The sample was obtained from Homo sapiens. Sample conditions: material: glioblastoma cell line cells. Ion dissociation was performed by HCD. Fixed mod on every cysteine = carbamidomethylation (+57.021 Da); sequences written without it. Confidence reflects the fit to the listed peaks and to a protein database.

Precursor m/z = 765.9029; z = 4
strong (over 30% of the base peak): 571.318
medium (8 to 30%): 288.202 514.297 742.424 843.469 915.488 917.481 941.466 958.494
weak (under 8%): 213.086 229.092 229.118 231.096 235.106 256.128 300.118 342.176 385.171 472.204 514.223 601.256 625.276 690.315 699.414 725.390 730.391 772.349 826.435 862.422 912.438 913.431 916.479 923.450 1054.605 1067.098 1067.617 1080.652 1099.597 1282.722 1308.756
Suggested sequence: TATESFASDPILYRPVAVALDTK[+43.0058]GPEIR
Posterior probability: 0.35
Also possible: [+43.0058]-TATESFASDPILYRPVAVALDTKGPEIR (0.25); anything else (0.40)
Neutral mass: 3059.582 Da
Peaks accounted for for the first candidate:
571.318  y5
514.297  y4
288.202  y2
843.469  y7
742.424  y6
958.494  y8
941.466  y8-NH3
231.096  int(TE)
229.118  int(LD)
725.390  y6-NH3
385.171  b4-H2O
235.106  int(SF)
256.128  b3-H2O
472.204  b5-H2O
826.435  y7-NH3
690.315  b7-H2O
1067.098  y19-H2O++
300.118  int(SDP)
213.086  int(DP)